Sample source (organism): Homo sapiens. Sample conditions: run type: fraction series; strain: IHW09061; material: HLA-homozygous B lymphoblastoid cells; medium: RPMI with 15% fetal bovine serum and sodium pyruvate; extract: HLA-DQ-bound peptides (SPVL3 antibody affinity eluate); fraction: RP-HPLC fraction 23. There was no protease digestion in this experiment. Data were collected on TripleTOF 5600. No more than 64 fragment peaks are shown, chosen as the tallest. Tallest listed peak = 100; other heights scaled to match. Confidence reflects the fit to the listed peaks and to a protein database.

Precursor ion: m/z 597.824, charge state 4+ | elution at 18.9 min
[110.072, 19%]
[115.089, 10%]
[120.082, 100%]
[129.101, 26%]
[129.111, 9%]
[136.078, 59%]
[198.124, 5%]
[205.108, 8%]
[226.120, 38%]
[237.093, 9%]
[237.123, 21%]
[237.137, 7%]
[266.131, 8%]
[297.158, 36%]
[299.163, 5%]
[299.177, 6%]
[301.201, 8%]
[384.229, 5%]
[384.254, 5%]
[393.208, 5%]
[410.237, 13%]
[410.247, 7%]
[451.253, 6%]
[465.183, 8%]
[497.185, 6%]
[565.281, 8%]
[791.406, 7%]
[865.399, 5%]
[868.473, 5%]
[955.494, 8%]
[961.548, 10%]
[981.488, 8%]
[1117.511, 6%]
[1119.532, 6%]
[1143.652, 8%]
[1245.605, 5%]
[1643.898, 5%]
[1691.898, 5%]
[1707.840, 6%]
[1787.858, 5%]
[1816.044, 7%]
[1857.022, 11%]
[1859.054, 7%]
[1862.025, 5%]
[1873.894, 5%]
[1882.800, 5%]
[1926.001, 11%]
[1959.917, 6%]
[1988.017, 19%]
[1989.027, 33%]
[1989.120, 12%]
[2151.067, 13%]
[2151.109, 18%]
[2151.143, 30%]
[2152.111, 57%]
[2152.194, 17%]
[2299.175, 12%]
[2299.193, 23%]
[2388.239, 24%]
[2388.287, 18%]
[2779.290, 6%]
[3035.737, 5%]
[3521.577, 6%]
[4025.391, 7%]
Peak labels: y2 +FA (237.12), y10 (1245.61), b2 +PQ (226.12), b3 +A (297.16), b4 +L (410.24), b11 (1143.65), b19 (2152.11), b20 +F (2299.19), y17-NH3^2 (981.49), b4-NH3 (393.21), a2 (198.12), p (2388.24), H immonium (110.07), F immonium (120.08), Y immonium (136.08)
ID: PQALAKAVQVHQDTLRTMYFA (0.90)
Calculated monoisotopic mass: 2387.2420 Da; Explained intensity: 48%; Cleavages seen: 6 of 20; Species: Homo sapiens; Observed mass: 2387.267 Da; Residues whose order the peaks leave open: P1-Q2, A5-H11, Q12-Y19